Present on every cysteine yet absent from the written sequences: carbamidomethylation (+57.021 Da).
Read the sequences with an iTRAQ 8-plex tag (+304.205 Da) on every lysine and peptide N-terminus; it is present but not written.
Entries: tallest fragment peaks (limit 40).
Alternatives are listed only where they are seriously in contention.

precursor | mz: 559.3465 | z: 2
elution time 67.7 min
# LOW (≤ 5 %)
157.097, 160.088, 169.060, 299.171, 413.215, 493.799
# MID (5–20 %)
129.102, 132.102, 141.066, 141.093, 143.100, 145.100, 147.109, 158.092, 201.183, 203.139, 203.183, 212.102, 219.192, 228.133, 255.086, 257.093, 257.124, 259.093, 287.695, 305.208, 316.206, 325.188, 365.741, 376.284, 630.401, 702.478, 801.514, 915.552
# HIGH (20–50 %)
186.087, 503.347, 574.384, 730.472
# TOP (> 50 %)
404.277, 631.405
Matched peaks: 132.102 y1 +L | 203.139 y2 +A | 404.277 b1 +V | 503.347 b2 +V | 574.384 b3 +A | 631.405 b4 +G | 730.472 b5 +V | 801.514 b6 +A | 915.552 b7 +N | 299.171 y3-H2O | 376.284 a1 | 702.478 a5 | 129.102 internal-GV-CO | 157.097 internal-GV | 158.092 internal-AN-CO | 186.087 internal-AN | 228.133 internal-VAG | 257.124 internal-ANA
Possible peptides: {"VVAGVANAL": "99%"}
Elemental formula: C43[13C]7H88N13[15N]O14
Error: -2.2 ppm
Explained intensity: 69%
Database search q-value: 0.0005
Neutral mass: 1116.678 Da
Termini: one end was not made by the enzyme
Residues the ladder does not order: none

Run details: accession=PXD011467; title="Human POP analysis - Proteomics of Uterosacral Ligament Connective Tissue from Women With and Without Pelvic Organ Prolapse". Sample source (organism): Homo sapiens. Digestion protease: trypsin. For these measurements the instrument was Q Exactive.